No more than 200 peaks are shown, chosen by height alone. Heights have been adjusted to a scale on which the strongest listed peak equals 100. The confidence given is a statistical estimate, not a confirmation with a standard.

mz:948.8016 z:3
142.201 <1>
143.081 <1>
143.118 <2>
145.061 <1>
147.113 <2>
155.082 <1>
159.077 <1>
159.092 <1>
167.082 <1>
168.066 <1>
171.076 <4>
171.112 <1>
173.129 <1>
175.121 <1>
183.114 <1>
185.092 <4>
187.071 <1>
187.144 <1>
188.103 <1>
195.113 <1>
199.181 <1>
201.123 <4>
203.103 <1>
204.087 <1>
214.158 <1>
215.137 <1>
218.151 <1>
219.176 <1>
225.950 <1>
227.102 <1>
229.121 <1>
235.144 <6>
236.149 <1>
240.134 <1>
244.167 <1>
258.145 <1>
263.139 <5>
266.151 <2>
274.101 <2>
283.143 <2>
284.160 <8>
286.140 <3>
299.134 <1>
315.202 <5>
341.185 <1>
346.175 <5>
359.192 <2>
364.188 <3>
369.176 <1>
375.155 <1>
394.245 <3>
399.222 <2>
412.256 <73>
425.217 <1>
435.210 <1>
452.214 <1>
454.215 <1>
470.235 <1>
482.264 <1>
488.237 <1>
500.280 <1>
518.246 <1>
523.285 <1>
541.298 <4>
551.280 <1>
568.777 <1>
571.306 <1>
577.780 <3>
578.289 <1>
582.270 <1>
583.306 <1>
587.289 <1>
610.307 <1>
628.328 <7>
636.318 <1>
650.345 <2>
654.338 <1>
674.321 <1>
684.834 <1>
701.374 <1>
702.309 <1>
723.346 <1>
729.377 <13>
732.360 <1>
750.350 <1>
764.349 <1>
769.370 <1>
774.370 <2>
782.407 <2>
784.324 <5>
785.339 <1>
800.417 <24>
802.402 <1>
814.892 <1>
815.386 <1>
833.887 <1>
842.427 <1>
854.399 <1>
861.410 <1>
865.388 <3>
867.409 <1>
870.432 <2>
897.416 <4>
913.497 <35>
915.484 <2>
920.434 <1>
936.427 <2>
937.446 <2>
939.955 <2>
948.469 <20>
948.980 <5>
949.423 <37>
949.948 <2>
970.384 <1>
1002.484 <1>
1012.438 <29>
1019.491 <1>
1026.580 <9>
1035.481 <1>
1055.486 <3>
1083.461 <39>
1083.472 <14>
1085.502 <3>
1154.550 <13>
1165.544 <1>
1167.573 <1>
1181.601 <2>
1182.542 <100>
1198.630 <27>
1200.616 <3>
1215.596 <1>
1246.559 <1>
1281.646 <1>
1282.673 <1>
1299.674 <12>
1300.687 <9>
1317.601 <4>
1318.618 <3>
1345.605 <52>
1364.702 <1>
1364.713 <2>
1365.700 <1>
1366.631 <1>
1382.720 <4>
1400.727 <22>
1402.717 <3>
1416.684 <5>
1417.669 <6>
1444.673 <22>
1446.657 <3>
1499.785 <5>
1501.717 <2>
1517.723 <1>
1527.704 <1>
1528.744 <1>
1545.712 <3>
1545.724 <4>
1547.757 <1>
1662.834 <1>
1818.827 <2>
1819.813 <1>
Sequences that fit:
- FYDRSDIDAVYVTTN(deam)GIIATSEPPAK, probability 95%
Modifications: deamidation on N15 | Monoisotopic mass: 2843.3865 Da | Bonds covered: 20 of 25 | Protein: Nidogen-1 (NID1, P14543) | Precursor neutral mass: 2843.383 Da | Order not shown by the fragments: F1-R4, S5-D6, N15-G16
Fragment matches: internal AV-CO (143.118), y1 (147.113), internal DA-CO (159.077), internal AV (171.112), internal TT-H2O (185.092), internal DA (187.071), internal PP (195.113), y2-NH3 (201.123), internal TT (203.103), y2 (218.151), internal EP (227.102), internal VY-CO (235.144), internal VY-CO isotope (236.149), internal VY (263.139), internal PPA (266.151), internal TN(deam)G (274.101), a2 (283.143), internal DAV (286.140), y3 (315.202), internal YVT-H2O (346.175), internal YVT (364.188), y4-H2O (394.245), internal IDAV (399.222), y4 (412.256), y5-H2O (523.285), y5 (541.298), b4 (582.270), y6 (628.328), y13++ (650.345), y7 (729.377), y8-H2O (782.407), b6 (784.324), y8 (800.417), b14-H2O++ (814.892), b7 (897.416), y9 (913.497), b8 (1012.438), y10 (1026.580), b9 (1083.472), a10 (1154.550), y12-NH3 (1181.601), b10 (1182.542), y12 (1198.630), y13 (1299.674), y13 isotope (1300.687), b11 (1345.605), y14-H2O (1382.720), y14 (1400.727), a12 (1416.684), b12 (1444.673), y15 (1499.785), a13 (1517.723), b13-H2O (1527.704), b13 (1545.724), b16 (1818.827)

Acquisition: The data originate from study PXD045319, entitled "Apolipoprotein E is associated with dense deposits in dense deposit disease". The sample was taken from Homo sapiens. Recorded for this sample: material: laser-microdissected glomeruli (FFPE kidney biopsy); clinical group: C3 glomerulonephritis. Enzyme: trypsin.